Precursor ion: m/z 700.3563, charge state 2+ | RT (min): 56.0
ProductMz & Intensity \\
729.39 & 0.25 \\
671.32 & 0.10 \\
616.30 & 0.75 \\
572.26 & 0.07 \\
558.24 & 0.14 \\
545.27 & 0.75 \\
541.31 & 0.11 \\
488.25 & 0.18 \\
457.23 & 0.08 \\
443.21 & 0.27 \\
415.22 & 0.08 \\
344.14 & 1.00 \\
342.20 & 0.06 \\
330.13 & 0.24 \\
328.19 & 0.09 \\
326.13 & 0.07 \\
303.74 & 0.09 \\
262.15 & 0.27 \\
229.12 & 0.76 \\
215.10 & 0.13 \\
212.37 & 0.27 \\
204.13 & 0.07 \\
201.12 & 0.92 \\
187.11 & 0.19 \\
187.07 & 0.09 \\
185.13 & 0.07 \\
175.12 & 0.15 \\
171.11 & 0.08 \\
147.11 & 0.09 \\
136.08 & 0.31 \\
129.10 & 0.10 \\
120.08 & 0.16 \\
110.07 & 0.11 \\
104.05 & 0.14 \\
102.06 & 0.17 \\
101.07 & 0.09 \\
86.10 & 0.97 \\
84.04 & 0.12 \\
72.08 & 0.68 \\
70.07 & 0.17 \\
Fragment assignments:
70.07,imm P
72.08,imm V
84.04,imm E-H2O
86.10,imm L/I
102.06,imm E
175.12,y1
185.13,internal-IA
187.11,internal-DV-CO
201.12,a2
215.10,internal-DV
229.12,b2
262.15,y2
326.13,b3-H2O
328.19,internal-LDV
330.13,internal-DVD
342.20,internal-DLI
344.14,b3
415.22,a4
443.21,b4
488.25,y4
545.27,y5
558.24,b5
616.30,y6
671.32,b6
729.39,y7
Best hit: DLDVDLIAGPESR
Match confidence: 99%
Modifications: none | Theoretical neutral mass: 1398.6991 Da | Precursor mass error: -0.7 ppm | Precursor neutral mass: 1398.698 Da

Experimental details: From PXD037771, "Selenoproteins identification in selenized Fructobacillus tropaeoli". Sample from Fructobacillus tropaeoli. Sample conditions: strain: CRL 2034; material: cell-free extract; medium: MRSf; time: 24 h growth; extract: size-exclusion chromatography selenium peak fraction, trypsin digest. The proteins were cleaved with trypsin. Precursors were fragmented using HCD; instrument: Q Exactive HF.